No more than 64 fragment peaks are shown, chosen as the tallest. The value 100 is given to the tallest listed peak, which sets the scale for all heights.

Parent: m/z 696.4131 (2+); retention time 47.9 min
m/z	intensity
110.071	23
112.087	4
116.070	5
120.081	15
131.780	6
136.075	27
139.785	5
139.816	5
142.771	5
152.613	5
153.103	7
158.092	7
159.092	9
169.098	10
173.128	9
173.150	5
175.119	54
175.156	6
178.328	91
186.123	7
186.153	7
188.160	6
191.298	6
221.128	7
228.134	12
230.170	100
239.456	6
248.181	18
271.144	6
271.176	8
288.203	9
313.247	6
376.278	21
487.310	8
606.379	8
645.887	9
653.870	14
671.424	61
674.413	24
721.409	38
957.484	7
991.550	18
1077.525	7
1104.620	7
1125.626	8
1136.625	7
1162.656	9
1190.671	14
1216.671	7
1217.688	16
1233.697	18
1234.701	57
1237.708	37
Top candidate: TFK[TMT6plex]DVGNLLR, 99%
Mods: a TMT 6/10/11-plex tag on K3 | Formula: C60[13C]4H107N16[15N]O17 | Monoisotopic mass: 1390.8135 Da | Mass error: -1.4 ppm | Share of listed intensity explained: 41% | Cleavages seen: 6 of 9 | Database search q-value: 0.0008 | Organism: Homo sapiens | Neutral mass: 1390.812 Da
Ions assigned: 175.119 y1+, 288.203 y2+, 671.424 y6+, 645.887 y9++, 606.379 b3+, 721.409 b4+, 991.550 b7+, 1104.620 b8+, 1217.688 b9+, 158.092 y1-NH3+, 271.176 y2-NH3+, 221.128 a2+, 112.087 immonium R-NH3, 120.081 immonium F, 230.170 tag ion

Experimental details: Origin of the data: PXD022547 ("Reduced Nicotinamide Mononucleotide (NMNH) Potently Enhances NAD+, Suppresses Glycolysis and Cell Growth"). Sample origin: Homo sapiens. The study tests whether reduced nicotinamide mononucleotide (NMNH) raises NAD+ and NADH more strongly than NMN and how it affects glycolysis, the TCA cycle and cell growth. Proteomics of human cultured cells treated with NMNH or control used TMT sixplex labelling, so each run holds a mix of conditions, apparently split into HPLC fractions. The sample: material: cultured cells. Digestion was done with trypsin. Acquisition details: instrument Orbitrap Fusion Lumos, fragmentation HCD.